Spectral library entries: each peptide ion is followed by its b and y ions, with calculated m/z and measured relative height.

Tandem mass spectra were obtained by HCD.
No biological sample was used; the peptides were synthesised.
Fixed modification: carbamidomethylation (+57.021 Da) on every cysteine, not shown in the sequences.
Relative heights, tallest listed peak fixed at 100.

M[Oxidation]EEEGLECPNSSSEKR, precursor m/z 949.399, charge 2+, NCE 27
175.119	19 <y1>
277.085	28 <b2>
303.214	17 <y2>
406.128	31 <b3>
432.257	3 <y3>
519.289	9 <y4>
532.743	3 <y9(2+)>
535.170	21 <b4>
592.192	12 <b5>
597.264	1 <y10(2+)>
606.321	12 <y5>
653.806	3 <y11(2+)>
682.317	11 <y12(2+)>
693.353	11 <y6>
705.276	15 <b6>
746.838	15 <y13(2+)>
807.396	5 <y7>
811.360	31 <y14(2+)>
834.319	18 <b7>
875.881	4 <y15(2+)>
904.448	100 <y8>
994.349	11 <b8>
1064.479	80 <y9>
1193.521	56 <y10>
1205.445	2 <b10>
1306.606	12 <y11>
1363.627	43 <y12>
1492.670	19 <y13>
1595.584	2 <b14>
1621.712	7 <y14>

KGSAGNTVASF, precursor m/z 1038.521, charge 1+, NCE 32
186.124	12 <b2>
344.193	17 <b4>
401.214	31 <b5>
515.257	35 <b6>
616.305	45 <b7>
715.373	96 <b8>
786.410	100 <b9>
873.442	63 <b10>

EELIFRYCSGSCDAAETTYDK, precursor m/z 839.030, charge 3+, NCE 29
147.113	24 <y1>
259.092	52 <b2>
262.140	20 <y2>
372.177	25 <b3>
425.203	23 <y3>
526.251	24 <y4>
627.298	42 <y5>
756.341	40 <y6>
827.378	60 <y7>
898.415	36 <y8>
942.380	18 <y16(2+)>
1013.442	57 <y9>
1015.915	100 <y17(2+)>
1072.457	47 <y18(2+)>
1111.524	18 <b8>
1128.999	59 <y19(2+)>
1173.473	20 <y10>
1198.556	14 <b9>
1317.526	13 <y12>
1342.610	14 <b11>
1404.558	13 <y13>

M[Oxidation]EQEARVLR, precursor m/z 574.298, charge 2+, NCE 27
175.119	98 <y1>
277.085	14 <b2>
288.203	11 <y2>
307.708	20 <y5(2+)>
387.271	14 <y3>
405.144	9 <b3>
436.259	100 <y7(2+)>
487.242	9 <b8(2+)>
534.186	14 <b4>
614.410	26 <y5>
761.325	8 <b6>
860.393	7 <b7>
973.477	49 <b8>

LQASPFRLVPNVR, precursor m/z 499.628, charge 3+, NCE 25
175.119	1 <y1>
242.150	15 <b2>
313.187	2 <b3>
400.219	1 <b4>
400.724	1 <b7(2+)>
427.272	1 <y7(2+)>
457.266	1 <b8(2+)>
485.283	7 <y4>
500.806	1 <y8(2+)>
506.801	1 <b9(2+)>
549.333	5 <y9(2+)>
584.352	1 <y5>
592.849	13 <y10(2+)>
628.367	100 <y11(2+)>
692.396	19 <y12(2+)>
913.525	1 <b8>

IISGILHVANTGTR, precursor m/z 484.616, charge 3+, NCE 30
175.119	3 <y1>
227.175	14 <b2>
276.167	1 <y2>
314.207	1 <b3>
333.188	1 <y3>
371.229	6 <b4>
428.225	33 <y8(2+)>
434.236	3 <y4>
484.313	2 <b5>
484.767	18 <y9(2+)>
541.309	2 <y10(2+)>
548.279	6 <y5>
569.820	7 <y11(2+)>
613.336	100 <y12(2+)>
619.316	40 <y6>
639.364	2 <b13(2+)>
669.878	24 <y13(2+)>
718.384	39 <y7>
855.443	34 <y8>
968.527	10 <y9>
1138.633	1 <y11>

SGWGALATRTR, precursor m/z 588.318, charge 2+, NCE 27
175.119	100 <y1>
276.167	11 <y2>
331.140	16 <b3>
388.162	22 <b4>
394.741	16 <y7(2+)>
423.251	19 <y8(2+)>
459.199	34 <b5>
516.291	50 <y9(2+)>
544.802	17 <y10(2+)>
572.283	16 <b6>
604.353	30 <y5>
643.320	12 <b7>
717.437	15 <y6>
788.474	11 <y7>
845.495	24 <y8>
1001.516	18 <b10>

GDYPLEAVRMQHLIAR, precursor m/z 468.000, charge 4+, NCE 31
173.056	7 <b2>
175.119	6 <y1>
236.666	1 <y4(2+)>
246.156	3 <y2>
305.195	3 <y5(2+)>
336.119	3 <b3>
359.240	10 <y3>
398.901	1 <y10(3+)>
441.915	3 <y11(3+)>
472.324	7 <y4>
479.610	13 <y12(3+)>
511.961	62 <y13(3+)>
512.795	3 <y8(2+)>
562.329	6 <y9(2+)>
566.315	5 <y14(3+)>
597.848	33 <y10(2+)>
609.383	3 <y5>
662.369	100 <y11(2+)>
718.911	63 <y12(2+)>
767.438	10 <y13(2+)>
868.482	1 <y7>

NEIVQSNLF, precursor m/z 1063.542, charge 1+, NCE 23
244.093	6 <b2>
357.177	23 <b3>
456.245	24 <b4>
584.304	20 <b5>
608.304	35 <y5>
671.336	24 <b6>
707.372	24 <y6>
785.379	18 <b7>
898.463	100 <b8>

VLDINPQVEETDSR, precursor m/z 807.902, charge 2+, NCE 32
175.119	3 <y1>
213.160	14 <b2>
262.151	24 <y2>
328.187	50 <b3>
377.178	3 <y3>
441.271	3 <b4>
478.226	5 <y4>
482.223	1 <y8(2+)>
530.749	15 <y9(2+)>
555.314	3 <b5>
587.770	1 <y10(2+)>
607.268	8 <y5>
652.366	1 <b6>
736.311	16 <y6>
835.379	15 <y7>
963.438	6 <y8>
1060.491	100 <y9>
1174.533	34 <y10>
1287.618	6 <y11>
1402.645	11 <y12>

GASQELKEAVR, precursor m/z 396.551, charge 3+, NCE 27
129.066	16 <b2>
175.119	12 <y1>
216.098	14 <b3>
274.187	3 <y2>
301.685	5 <y5(2+)>
345.224	10 <y3>
358.227	7 <y6(2+)>
422.748	6 <y7(2+)>
474.267	23 <y4>
486.777	12 <y8(2+)>
507.267	1 <b10(2+)>
530.293	100 <y9(2+)>
565.812	3 <y10(2+)>
602.362	13 <y5>
715.446	12 <y6>
844.489	12 <y7>

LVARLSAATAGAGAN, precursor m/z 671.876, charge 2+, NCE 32
133.061	100 <y1>
204.098	25 <y2>
213.160	14 <b2>
261.119	19 <y3>
332.156	9 <y4>
389.178	13 <y5>
391.748	4 <b8(2+)>
440.298	9 <b4>
442.272	18 <b9(2+)>
460.215	9 <y6>
477.790	9 <b10(2+)>
506.301	51 <b11(2+)>
541.819	10 <b12(2+)>
553.382	3 <b5>
570.330	14 <b13(2+)>
640.414	11 <b6>
711.451	12 <b7>
782.488	48 <b8>
883.536	42 <b9>
954.573	48 <b10>
1011.595	48 <b11>
1082.632	39 <b12>
1130.591	8 <y13>
1139.653	42 <b13>
1210.690	13 <b14>

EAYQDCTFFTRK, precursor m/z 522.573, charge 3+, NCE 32
147.113	38 <y1>
201.087	12 <b2>
276.169	12 <y4(2+)>
303.214	6 <y2>
349.703	10 <y5(2+)>
400.227	9 <y6(2+)>
404.262	23 <y3>
480.242	37 <y7(2+)>
537.755	100 <y8(2+)>
551.330	51 <y4>
601.785	69 <y9(2+)>
683.316	75 <y10(2+)>
698.398	35 <y5>
799.446	26 <y6>
959.477	13 <y7>
1074.504	13 <y8>

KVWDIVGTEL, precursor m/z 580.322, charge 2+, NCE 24
132.102	50 <y1>
228.171	8 <b2>
261.145	28 <y2>
362.192	7 <y3>
371.218	4 <b6(2+)>
399.729	3 <b7(2+)>
414.250	13 <b3>
419.214	28 <y4>
450.253	10 <b8(2+)>
514.774	12 <b9(2+)>
518.282	31 <y5>
529.277	9 <b4>
631.366	4 <y6>
642.361	49 <b5>
741.429	100 <b6>
746.393	4 <y7>
798.451	25 <b7>
899.499	72 <b8>
932.472	6 <y8>
1028.541	99 <b9>